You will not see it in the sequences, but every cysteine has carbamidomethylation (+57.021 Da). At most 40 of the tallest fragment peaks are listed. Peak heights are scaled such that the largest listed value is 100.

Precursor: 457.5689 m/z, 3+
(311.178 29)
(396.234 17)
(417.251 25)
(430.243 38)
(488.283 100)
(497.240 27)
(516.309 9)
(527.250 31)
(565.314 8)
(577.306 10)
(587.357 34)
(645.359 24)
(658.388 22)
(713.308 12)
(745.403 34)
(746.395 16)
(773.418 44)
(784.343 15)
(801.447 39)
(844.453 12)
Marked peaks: y3 (417.25), y4 (488.28), y5 (587.36), y6 (658.39), y7 (773.42), y8 (844.45), b5 (527.25), b7 (713.31), b8 (784.34)
First choice: TDPNVADAVAELR
ID confidence: 99%
PTMs: none; Chemical formula: C57H95N17O22; Monoisotopic mass: 1369.6838 Da; Share of listed intensity explained: 54%; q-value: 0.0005; Observed mass: 1369.685 Da; Residues whose order the peaks leave open: T1-V5, E11-R13

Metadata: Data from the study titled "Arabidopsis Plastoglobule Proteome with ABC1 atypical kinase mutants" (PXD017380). Species sampled: Arabidopsis thaliana. Sample conditions: strain: Col-0; time: 2.5 weeks growth; medium: soil, 16 hour photoperiod. Cleavage enzyme: trypsin. Data acquired on Q Exactive.